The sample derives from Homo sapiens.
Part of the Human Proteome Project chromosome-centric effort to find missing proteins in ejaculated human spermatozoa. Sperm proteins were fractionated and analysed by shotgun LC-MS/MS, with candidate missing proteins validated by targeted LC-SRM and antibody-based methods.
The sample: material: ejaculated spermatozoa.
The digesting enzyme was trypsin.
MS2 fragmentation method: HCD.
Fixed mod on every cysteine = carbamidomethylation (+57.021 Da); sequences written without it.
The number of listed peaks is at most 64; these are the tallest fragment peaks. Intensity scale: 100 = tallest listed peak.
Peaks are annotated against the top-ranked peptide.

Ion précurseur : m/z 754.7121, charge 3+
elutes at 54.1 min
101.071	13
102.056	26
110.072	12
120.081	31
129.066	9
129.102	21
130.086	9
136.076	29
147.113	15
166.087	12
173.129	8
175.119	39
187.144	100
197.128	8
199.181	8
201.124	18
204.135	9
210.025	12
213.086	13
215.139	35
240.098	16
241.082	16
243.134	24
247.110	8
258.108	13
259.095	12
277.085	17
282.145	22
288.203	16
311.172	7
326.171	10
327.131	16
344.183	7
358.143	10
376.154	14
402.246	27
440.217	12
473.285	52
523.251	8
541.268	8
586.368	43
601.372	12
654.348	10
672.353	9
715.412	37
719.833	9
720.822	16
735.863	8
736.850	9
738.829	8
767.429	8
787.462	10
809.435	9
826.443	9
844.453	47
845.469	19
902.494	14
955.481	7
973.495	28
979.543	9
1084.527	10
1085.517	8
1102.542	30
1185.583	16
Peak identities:
ion	m/z
y1	175.119
y2	288.203
y3	402.246
y4	473.285
y5	586.368
y6	715.412
y7	844.453
y8	973.495
y9	1102.542
b2	215.139
b3	344.183
b6	672.353
y7-H2O	826.443
y8-H2O	955.481
y9-H2O	1084.527
y9-NH3	1085.517
y10-CH4SO	1185.583
b2-H2O	197.128
b3-H2O	326.171
b5-H2O	541.268
b6-H2O	654.348
b7-H2O	767.429
a2	187.144
int(SL-CO)	173.129
int(SL)	201.124
int(EQ-H2O)	240.098
int(EE-H2O)	241.082
int(IE)	243.134
int(VM(+15.99))	247.110
int(EQ)	258.108
int(EE)	259.095
int(M(+15.99)E)	277.085
int(EVM(+15.99)-H2O)	358.143
int(EVM(+15.99))	376.154
immonium Q	101.071
immonium E	102.056
ID: TIEQSLLEVM(+15.99)EEEELANLR
Confidence: very high
Modifications: oxidation on M10; Formula: C95H160N24O37S; Calculated monoisotopic mass: 2261.1097 Da; Precursor error: +2.1 ppm; Intensity explained: 67%; Source protein: Radial spoke head protein 3 homolog (RSPH3, Q86UC2); Residues: 325-343; Species: Homo sapiens; Neutral mass: 2261.114 Da; Residues whose order the peaks leave open: T1-I2, Q4-L6, L7-M10